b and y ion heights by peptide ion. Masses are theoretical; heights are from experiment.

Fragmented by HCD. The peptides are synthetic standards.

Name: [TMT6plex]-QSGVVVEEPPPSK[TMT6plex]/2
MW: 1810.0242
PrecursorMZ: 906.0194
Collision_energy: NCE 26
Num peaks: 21
358.229 12 b1+
376.276 5 y1+
445.261 5 b2+
502.282 4 b3+
560.361 7 y3+
601.351 20 b4+
657.413 18 y4+
700.419 24 b5+
754.466 100 y5+
799.488 19 b6+
883.509 10 y6+
928.530 19 b7+
1012.551 12 y7+
1057.573 71 b8+
1111.620 12 y8+
1154.625 7 b9+
1210.688 9 y9+
1309.756 1 y10+
1366.778 3 y11+
1435.763 2 b12+
1453.810 6 y12+

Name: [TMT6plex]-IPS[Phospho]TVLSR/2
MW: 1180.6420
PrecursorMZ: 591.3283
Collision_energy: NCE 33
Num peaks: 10
175.119 24 y1+
262.151 7 y2+
343.254 100 b1+
375.235 10 y3+
420.205 2 y7++
474.303 4 y4+
575.351 13 y5+
807.422 2 b5+
839.402 3 y7+
920.506 2 b6+

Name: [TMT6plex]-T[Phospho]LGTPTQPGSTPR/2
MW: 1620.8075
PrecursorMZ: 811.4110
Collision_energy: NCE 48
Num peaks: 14
175.119 71 y1+
272.172 100 y2+
373.219 13 y3+
411.184 26 b1+
460.251 9 y4+
517.273 9 y5+
581.290 5 b3+
614.326 63 y6+
682.337 5 b4+
742.384 10 y7+
843.432 7 y8+
940.485 36 y9+
1098.554 11 y11+
1211.638 7 y12+

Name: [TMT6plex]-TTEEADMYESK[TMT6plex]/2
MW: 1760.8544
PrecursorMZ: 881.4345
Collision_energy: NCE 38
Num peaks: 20
331.218 40 b1+
376.276 42 y1+
432.266 20 b2+
463.308 71 y2+
561.308 38 b3+
592.350 31 y3+
690.351 45 b4+
755.414 26 y4+
761.388 18 b5+
876.415 100 b6+
886.454 47 y5+
1001.481 14 y6+
1007.455 27 b7+
1072.518 13 y7+
1170.519 9 b8+
1201.561 8 y8+
1299.561 9 b9+
1330.603 5 y9+
1386.593 2 b10+
1431.651 6 y10+

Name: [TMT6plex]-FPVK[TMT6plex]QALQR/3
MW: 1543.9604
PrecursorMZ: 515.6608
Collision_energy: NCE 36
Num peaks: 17
175.119 41 y1+
303.178 3 y2+
377.239 40 b1+
416.262 3 y3+
465.812 21 b4++
486.811 4 y6++
487.299 6 y4+
529.842 25 b5++
536.345 2 y7++
565.360 44 b6++
573.360 3 b3+
584.872 100 y8++
615.357 5 y5+
621.902 28 b7++
685.932 23 b8++
972.615 2 y6+
1168.736 3 y8+

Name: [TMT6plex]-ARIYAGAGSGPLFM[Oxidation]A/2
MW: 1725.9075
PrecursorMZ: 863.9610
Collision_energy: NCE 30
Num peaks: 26
237.090 29 y2+
301.207 2 b1+
384.159 26 y3+
457.308 4 b2+
466.779 1 b7++
495.290 2 b8++
538.806 4 b9++
567.317 32 b10++
570.393 3 b3+
594.296 12 y5+
615.843 27 b11++
651.317 5 y6+
672.385 100 b12++
733.456 5 b4+
745.919 78 b13++
795.371 2 y8+
804.493 7 b5+
819.437 21 b14++
861.514 4 b6+
932.552 8 b7+
989.573 6 b8+
1076.605 8 b9+
1133.626 20 b10+
1230.679 1 b11+
1343.763 14 b12+
1490.832 5 b13+